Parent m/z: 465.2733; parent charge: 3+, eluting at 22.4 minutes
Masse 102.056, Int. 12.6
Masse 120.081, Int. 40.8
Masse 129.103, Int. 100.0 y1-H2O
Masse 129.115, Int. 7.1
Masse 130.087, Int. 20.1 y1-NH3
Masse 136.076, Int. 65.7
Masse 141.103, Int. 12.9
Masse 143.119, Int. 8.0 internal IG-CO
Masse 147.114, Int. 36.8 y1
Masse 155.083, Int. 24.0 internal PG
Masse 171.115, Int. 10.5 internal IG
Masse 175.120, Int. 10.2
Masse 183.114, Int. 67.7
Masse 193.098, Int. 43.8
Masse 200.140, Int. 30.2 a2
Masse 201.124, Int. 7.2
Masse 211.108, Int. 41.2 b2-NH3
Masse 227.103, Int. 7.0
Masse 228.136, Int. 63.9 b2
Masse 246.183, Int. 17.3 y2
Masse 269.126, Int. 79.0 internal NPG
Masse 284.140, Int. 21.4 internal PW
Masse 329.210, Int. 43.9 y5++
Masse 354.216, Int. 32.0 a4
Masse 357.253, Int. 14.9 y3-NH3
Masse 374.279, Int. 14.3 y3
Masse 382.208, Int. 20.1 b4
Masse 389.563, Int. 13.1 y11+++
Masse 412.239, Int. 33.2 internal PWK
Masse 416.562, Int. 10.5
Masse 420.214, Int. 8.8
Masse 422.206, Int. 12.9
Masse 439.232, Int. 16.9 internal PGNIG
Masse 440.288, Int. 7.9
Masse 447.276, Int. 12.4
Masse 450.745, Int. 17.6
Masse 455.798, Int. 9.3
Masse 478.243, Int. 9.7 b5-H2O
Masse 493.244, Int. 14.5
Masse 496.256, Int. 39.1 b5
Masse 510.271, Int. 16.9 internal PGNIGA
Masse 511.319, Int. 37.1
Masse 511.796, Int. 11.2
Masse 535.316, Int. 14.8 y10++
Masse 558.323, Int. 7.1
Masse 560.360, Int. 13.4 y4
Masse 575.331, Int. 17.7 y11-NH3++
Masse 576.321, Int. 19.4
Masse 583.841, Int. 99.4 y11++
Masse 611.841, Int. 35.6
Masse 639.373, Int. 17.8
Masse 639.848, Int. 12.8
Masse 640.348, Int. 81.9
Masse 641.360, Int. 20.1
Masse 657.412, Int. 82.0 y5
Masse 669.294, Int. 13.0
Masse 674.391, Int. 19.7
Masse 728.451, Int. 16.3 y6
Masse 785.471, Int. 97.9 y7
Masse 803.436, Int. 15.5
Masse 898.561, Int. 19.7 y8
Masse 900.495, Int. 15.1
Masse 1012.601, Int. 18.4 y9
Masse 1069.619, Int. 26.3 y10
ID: LNPGNIGAPWKVK
Probability correct: 99%
Calculated mass: 1392.7878 Da | Precursor error: +7.4 ppm | Intensity explained: 62% | Bonds covered: 11 of 12 | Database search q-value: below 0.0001 | Measured neutral mass: 1392.798 Da | Residues whose order the peaks leave open: L1-N2

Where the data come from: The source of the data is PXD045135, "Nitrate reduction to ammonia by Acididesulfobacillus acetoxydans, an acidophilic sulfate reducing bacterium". Sample origin: Acididesulfobacillus acetoxydans. Experimental condition: strain: DSM 29876; material: cells; medium: anoxic basal medium with glycerol and yeast extract; time: mid-exponential phase; treatment: sulfate as electron acceptor (20 mM sulfate). Digestion enzyme: trypsin. MS instrument: Orbitrap Exploris 480 | fragmentation: HCD.